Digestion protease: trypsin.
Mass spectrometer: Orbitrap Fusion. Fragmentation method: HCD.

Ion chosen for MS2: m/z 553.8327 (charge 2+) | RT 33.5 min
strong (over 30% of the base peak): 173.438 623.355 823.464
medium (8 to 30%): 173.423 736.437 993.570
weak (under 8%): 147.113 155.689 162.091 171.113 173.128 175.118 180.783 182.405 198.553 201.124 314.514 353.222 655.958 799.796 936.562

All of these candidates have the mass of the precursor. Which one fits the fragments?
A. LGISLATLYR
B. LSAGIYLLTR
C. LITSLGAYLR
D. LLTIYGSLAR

(A)
Matching b and y ions: 7 for A, 3 for B, 2 for C and 2 for D.

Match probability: 0.99
Peak labels: y1 175.118 | y5 623.355 | y6 736.437 | y7 823.464 | y8 936.562 | y9 993.570 | b2 171.113 | b4-H2O 353.222 | internal-IS-CO 173.128 | internal-IS 201.124